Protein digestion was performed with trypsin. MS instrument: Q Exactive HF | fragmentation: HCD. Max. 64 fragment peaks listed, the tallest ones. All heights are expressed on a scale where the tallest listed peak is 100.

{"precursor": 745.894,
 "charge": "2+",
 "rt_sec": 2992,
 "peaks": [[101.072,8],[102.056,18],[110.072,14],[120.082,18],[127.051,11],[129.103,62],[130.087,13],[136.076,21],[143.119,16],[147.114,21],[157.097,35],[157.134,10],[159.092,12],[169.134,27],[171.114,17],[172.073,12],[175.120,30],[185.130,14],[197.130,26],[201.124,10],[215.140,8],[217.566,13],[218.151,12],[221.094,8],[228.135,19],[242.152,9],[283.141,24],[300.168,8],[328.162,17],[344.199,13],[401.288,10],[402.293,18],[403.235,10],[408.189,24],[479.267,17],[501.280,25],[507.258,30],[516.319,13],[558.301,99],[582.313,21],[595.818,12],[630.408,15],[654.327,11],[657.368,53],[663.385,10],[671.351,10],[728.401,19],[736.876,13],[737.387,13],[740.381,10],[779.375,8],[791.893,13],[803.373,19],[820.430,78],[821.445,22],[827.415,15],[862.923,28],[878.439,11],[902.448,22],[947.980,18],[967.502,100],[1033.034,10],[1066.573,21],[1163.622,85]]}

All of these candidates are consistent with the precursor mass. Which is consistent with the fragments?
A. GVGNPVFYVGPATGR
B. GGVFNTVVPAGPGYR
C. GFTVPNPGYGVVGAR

A, GVGNPVFYVGPATGR. Counting the matched b and y ions gives 12 for A, 1 for B and 1 for C.

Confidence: 99%
Explained peaks: 175.120 (y1), 501.280 (y5), 558.301 (y6), 657.368 (y7), 820.430 (y8), 967.502 (y9), 1066.573 (y10), 1163.622 (y11), 582.313 (y11^2), 157.097 (b2), 328.162 (b4), 671.351 (b7), 408.189 (b5-NH3), 507.258 (b6-NH3), 654.327 (b7-NH3), 129.103 (a2), 300.168 (a4), 737.387 (prec-NH3^2), 169.134 (internal PV-CO), 172.073 (internal GN), 197.130 (internal PV), 344.199 (internal PVF), 120.082 (immonium F), 136.076 (immonium Y)